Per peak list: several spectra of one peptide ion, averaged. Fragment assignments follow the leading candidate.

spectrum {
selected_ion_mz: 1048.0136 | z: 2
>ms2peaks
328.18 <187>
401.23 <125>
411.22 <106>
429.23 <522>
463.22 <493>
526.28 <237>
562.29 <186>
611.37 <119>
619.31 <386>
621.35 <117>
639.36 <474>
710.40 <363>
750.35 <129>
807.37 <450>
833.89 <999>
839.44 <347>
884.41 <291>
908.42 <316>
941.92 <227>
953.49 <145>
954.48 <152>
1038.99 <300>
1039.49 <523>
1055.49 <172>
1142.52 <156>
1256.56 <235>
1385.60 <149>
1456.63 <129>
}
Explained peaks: 463.22 y5; 562.29 y6 +V; 619.31 y7 +G; 750.35 y8 +M; 807.37 y9 +G; 908.42 y10 +T; 1055.49 y11 +F; 1142.52 y12 +S; 1256.56 y13 +N; 1385.60 y14 +E; 1456.63 y15 +A; 833.89 y17^2 +PI; 884.41 y18^2 +T; 941.92 y19^2 +D; 328.18 b3 +VLD; 429.23 b4 +T; 526.28 b5 +P; 639.36 b6 +I; 710.40 b7 +A; 839.44 b8 +E; 953.49 b9 +N; 411.22 b4-H2O; 621.35 b6-H2O; 401.23 a4; 611.37 a6; 1038.99 precursor-H2O^2; 1039.49 precursor-NH3^2; 954.48 b9 13C
Match: VLDTPIAENSFTGMGVGAGMK (near certain)
Mods: none; Explained intensity: 100%; Bonds covered: 15 of 20

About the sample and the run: The sample comes from Zea mays. The peptide ions were fragmented by CID.